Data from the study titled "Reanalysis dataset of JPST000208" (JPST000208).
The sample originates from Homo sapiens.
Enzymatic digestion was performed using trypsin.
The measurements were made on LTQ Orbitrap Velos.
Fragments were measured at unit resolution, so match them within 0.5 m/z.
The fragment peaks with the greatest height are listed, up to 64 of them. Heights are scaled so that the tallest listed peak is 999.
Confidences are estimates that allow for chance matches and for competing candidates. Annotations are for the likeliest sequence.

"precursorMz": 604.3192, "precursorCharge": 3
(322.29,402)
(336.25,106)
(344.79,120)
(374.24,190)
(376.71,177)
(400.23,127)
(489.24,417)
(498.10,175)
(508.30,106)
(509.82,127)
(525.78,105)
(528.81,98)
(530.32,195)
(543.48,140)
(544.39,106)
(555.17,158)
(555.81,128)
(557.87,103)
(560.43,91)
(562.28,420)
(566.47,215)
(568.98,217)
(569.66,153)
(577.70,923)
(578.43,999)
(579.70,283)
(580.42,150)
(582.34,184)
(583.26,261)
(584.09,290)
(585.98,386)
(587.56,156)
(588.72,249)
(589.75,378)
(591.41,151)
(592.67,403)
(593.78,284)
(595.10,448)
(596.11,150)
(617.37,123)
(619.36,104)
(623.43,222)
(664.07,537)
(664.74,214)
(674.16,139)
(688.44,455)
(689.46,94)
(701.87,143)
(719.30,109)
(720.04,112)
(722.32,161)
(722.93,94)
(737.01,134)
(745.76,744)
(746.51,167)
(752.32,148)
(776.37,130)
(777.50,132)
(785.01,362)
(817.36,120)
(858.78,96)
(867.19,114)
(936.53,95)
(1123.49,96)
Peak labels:
374.24,y3 +KAR
489.24,y4 +D
617.37,y5 +K
688.44,y6 +A
817.36,y7 +E
530.32,y9++ +LE
595.10,y10++ +E
777.50,y13++ +LHD
508.30,b4
623.43,b5 +D
752.32,b6 +E
376.71,b6++
498.10,b8++ +LE
1123.49,b9 +E
562.28,b9++
719.30,b12++ +AKD
689.46,y6 M+1
Best candidate: TRLHDELEEAKDKAR (secure, 99%)
Modified residues: none
Elemental formula: C75H127N25O27
Matched intensity: 25%
From protein: Eukaryotic translation initiation factor 4 gamma 3 (EIF4G3, O43432)